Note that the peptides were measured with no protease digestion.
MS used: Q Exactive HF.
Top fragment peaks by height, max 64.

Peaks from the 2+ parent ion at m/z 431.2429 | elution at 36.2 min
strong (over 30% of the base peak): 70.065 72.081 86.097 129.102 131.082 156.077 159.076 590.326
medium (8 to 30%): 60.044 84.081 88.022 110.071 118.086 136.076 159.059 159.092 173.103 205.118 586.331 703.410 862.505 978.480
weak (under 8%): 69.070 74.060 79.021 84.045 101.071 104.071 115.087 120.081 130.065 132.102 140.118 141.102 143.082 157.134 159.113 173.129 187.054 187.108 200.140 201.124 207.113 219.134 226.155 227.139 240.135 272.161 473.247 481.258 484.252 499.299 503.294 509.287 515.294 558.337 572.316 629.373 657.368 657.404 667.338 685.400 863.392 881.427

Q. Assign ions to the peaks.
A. 118.086 (y1 +V) | 205.118 (y2 +S) | 503.294 (y5 +RAA) | 590.326 (y6 +S) | 703.410 (y7 +I) | 159.076 (b2 +SA) | 272.161 (b3 +I) | 515.294 (b5 +SR) | 586.331 (b6 +A) | 657.368 (b7 +A) | 187.108 (y2-H2O) | 572.316 (y6-H2O) | 685.400 (y7-H2O) | 60.044 (a1) | 131.082 (a2) | 558.337 (a6) | 629.373 (a7) | 115.087 (internal AA-CO) | 143.082 (internal AA) | 173.129 (internal IS-CO) | 201.124 (internal IS) | 72.081 (imm V) | 86.097 (imm L/I)

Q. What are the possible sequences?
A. SAISRAASV (almost certain, 99%)

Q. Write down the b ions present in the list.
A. b2, b3, b5, b6 and b7.

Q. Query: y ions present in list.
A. y1, y2, y5, y6 and y7.